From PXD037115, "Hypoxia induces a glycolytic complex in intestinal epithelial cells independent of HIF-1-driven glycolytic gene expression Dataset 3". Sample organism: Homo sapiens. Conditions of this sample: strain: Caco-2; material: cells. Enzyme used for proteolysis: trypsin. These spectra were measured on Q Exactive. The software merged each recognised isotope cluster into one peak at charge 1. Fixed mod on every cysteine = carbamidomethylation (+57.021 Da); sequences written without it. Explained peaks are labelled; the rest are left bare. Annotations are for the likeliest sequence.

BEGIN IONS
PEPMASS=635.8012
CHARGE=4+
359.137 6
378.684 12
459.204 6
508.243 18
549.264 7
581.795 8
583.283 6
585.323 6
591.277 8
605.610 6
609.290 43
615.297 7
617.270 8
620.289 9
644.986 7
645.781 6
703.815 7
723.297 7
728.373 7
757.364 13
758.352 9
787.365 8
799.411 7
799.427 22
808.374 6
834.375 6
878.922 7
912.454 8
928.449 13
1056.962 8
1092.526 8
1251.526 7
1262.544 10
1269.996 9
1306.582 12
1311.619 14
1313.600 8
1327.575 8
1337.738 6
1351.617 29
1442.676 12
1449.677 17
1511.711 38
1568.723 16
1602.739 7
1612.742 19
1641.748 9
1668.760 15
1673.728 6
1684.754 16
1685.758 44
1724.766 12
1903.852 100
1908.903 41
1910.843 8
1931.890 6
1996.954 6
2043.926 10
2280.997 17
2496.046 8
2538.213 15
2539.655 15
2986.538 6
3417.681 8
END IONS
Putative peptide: no peptide assigned
Neutral mass: 2539.176 Da